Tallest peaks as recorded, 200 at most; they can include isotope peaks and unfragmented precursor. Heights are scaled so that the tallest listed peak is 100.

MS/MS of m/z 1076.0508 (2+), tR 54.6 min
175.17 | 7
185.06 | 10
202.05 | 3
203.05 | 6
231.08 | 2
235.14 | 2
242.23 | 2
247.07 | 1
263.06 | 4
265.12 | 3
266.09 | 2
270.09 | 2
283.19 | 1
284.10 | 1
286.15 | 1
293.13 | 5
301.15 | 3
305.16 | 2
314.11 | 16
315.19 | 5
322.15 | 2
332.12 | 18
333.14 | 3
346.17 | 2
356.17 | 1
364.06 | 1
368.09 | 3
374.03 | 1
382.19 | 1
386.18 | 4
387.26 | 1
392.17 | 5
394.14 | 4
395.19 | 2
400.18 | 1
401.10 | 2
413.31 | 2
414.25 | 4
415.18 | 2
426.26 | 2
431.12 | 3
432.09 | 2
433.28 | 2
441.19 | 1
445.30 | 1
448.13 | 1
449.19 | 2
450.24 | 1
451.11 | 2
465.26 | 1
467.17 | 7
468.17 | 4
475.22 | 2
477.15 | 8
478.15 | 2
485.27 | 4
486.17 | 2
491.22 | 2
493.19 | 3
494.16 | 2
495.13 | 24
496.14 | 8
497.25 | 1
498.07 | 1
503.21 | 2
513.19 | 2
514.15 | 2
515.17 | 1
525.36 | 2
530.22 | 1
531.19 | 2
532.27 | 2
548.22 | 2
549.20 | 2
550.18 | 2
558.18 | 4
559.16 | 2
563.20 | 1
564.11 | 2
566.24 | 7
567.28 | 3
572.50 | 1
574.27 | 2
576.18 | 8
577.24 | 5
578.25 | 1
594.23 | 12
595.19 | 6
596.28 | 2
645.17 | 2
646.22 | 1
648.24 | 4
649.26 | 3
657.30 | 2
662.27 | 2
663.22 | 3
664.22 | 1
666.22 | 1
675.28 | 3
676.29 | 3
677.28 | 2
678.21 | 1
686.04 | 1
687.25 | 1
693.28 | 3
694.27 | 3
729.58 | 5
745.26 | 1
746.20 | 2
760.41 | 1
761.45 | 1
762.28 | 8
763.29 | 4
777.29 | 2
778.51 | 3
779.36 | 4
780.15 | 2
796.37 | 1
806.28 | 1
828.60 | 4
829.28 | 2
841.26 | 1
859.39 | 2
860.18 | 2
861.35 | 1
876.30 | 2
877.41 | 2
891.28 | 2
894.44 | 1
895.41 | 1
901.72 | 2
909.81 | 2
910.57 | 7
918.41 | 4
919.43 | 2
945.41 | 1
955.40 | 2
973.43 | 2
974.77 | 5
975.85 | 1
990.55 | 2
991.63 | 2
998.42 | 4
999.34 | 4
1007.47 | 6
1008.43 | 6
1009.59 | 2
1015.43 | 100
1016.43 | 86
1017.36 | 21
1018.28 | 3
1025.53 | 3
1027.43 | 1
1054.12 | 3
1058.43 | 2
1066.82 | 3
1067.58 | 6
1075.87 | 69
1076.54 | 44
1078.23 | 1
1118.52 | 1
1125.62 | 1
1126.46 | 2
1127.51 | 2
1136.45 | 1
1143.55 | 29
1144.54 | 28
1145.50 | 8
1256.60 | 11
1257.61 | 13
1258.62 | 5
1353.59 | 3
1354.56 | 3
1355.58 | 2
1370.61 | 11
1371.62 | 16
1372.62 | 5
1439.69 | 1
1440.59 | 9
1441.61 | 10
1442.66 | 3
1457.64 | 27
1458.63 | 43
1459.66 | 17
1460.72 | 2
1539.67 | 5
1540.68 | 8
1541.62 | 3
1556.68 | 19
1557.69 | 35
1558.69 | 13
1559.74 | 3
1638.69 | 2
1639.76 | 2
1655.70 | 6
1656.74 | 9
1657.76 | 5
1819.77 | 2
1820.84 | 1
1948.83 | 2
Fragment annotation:
485.27 → y3 +YFR
648.24 → y4 +Y
1016.43 → y8
1144.54 → y9 +K
1257.61 → y10 +L
1371.62 → y11 +N
1458.63 → y12 +S
1557.69 → y13 +V
779.36 → y13^2+
1656.74 → y14 +V
1025.53 → y17^2+ +TEY
203.05 → b2 +TT
332.12 → b3 +E
495.13 → b4 +Y
594.23 → b5 +V
693.28 → b6 +V
1007.47 → b9 +SNL
998.42 → y8-H2O
999.34 → y8-NH3
1127.51 → y9-NH3
1353.59 → y11-H2O
1440.59 → y12-H2O
1441.61 → y12-NH3
1539.67 → y13-H2O
1540.68 → y13-NH3
1639.76 → y14-NH3
185.06 → b2-H2O
314.11 → b3-H2O
477.15 → b4-H2O
576.18 → b5-H2O
675.28 → b6-H2O
762.28 → b7-H2O
876.30 → b8-H2O
1370.61 → b13-H2O
566.24 → a5
496.14 → b4 iso1
595.19 → b5 iso1
1017.36 → y8 iso1
1145.50 → y9 iso1
1258.62 → y10 iso1
1372.62 → y11 iso1
1442.66 → y12-NH3 iso1
1459.66 → y12 iso1
1541.62 → y13-NH3 iso1
1558.69 → y13 iso1
1657.76 → y14 iso1
Proposed sequence: TTEYVVSNLKPGVN[+0.9840]YYFR
Certainty: 0.65
Observed mass: 2150.087 Da

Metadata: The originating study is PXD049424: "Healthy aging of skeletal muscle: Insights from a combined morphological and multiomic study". The sample was sourced from Homo sapiens. Cryosections lysed in SDS buffer with sonication, reduced (TCEP), alkylated (IAA), S-Trap trypsin digestion; nano-LC C18 120 min gradient, DIA acquisition on Orbitrap with iRT standards; MaxQuant library-based LFQ. Recorded for this sample: material: skeletal muscle biopsy; clinical group: healthy (no neuromuscular disorder); extract: whole tissue protein lysate, tryptic digest. The proteins were cleaved with trypsin. Fragmentation: HCD; instrument: Orbitrap Fusion Lumos. Fragment m/z values are accurate only to about 0.5.